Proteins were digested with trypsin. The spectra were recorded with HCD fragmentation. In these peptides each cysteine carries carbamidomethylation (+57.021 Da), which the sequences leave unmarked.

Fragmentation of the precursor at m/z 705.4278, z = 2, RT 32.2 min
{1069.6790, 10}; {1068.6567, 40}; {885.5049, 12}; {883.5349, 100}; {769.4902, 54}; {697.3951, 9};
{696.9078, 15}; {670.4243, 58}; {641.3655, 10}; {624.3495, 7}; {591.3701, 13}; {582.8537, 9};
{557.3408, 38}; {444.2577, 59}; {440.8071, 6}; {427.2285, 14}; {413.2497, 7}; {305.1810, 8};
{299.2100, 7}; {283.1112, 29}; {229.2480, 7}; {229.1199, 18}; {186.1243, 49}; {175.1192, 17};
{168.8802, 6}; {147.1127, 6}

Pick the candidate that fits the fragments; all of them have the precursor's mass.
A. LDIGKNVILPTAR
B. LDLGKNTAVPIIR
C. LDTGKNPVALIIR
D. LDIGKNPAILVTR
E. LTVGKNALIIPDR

(A)

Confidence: 99%
Annotation: 175.1192 [y1] | 186.1243 [int(GK)] | 229.1199 [b2] | 299.2100 [int(IGK)] | 413.2497 [int(IGKN)] | 427.2285 [y4-NH3] | 444.2577 [y4] | 557.3408 [y5] | 582.8537 [b11++] | 591.3701 [y11++] | 641.3655 [b6] | 670.4243 [y6] | 696.9078 [precursor-NH3++] | 769.4902 [y7] | 883.5349 [y8] | 1068.6567 [y10]